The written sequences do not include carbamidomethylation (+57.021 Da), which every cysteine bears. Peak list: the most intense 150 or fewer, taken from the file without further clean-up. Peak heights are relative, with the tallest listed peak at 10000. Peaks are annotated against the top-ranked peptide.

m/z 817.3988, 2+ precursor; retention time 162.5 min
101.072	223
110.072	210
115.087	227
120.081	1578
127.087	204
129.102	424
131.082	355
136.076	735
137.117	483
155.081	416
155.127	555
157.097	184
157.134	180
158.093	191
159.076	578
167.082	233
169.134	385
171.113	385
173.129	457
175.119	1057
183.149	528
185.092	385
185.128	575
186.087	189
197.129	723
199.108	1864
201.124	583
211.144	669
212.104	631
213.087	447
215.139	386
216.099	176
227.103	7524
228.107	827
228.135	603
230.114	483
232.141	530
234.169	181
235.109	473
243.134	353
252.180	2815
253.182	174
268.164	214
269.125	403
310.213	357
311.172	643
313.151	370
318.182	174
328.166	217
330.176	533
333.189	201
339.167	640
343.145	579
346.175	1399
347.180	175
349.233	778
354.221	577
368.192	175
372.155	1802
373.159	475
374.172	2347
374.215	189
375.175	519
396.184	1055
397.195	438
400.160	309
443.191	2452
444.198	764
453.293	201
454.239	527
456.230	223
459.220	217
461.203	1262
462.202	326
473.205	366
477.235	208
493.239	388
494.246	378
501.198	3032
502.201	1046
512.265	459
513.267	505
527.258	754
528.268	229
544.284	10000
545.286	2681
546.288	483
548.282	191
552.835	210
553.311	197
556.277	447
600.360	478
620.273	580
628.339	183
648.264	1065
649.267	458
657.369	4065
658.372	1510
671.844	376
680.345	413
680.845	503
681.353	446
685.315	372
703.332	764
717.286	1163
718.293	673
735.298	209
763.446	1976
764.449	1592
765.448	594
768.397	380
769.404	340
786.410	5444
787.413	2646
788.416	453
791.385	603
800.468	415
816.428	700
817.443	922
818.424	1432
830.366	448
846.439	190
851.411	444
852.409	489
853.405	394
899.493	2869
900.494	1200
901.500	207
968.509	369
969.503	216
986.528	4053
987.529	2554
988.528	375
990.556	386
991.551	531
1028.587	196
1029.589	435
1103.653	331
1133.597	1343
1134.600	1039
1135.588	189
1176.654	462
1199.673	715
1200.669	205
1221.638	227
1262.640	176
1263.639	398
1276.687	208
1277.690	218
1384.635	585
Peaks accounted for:
101.072	imm Q
120.081	imm F
131.082	TG-CO internal
136.076	imm Y
158.093	y1-NH3
159.076	TG internal
173.129	SI-CO internal
175.119	y1
183.149	LP-CO internal
199.108	PE-CO internal
201.124	SI internal
211.144	LP internal
212.104	PN internal
215.139	IE-CO internal
216.099	NT internal
227.103	PE internal
228.107	PE internal isotope
232.141	y2
235.109	FS internal
243.134	IE internal
313.151	PNT internal
333.189	y3
372.155	b3
373.159	b3 isotope
374.172	PEF internal
375.175	PEF internal isotope
461.203	PEFS internal
462.202	PEFS internal isotope
473.205	a4
477.235	EFSI internal
501.198	b4
502.201	b4 isotope
527.258	y5-NH3
544.284	y5
545.286	y5 isotope
546.288	y5 2nd isotope
620.273	a5
648.264	b5
649.267	b5 isotope
657.369	y6
658.372	y6 isotope
680.345	y12 2+
680.845	y12 2+ isotope
681.353	y12 2+ 2nd isotope
703.332	PEFSIE internal
717.286	b6-H2O
718.293	b6-H2O isotope
735.298	b6
768.397	y7-H2O
769.404	y7-H2O isotope
786.410	y7
787.413	y7 isotope
788.416	y7 2nd isotope
830.366	b7-H2O
899.493	y8
900.494	y8 isotope
901.500	y8 2nd isotope
968.509	y9-H2O
986.528	y9
987.529	y9 isotope
988.528	y9 2nd isotope
1133.597	y10
1134.600	y10 isotope
1262.640	y11
1384.635	b12-H2O
Ranked matches:
- [-17.0265]-QYPEFSIELPNTGR (confidence 99%)
Modifications: cyclisation to pyroglutamate on the N-terminus
Calculated mass: 1632.7784 Da
Mass error: +2.9 ppm
Bond coverage: 11 of 13
Protein: Protein-glutamine gamma-glutamyltransferase 4 (TGM4, P49221)
Position in protein: 585-598
Residues whose order the peaks leave open: Q1-Y2, P10-N11

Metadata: Species sampled: Homo sapiens. Experimental condition: material: prostate tissue, FFPE radical prostatectomy; method: Super-SILAC spike-in standard, Q Exactive; extract: whole cell protein extract, FASP digest, SAX fractionation. Spectra were acquired by HCD fragmentation.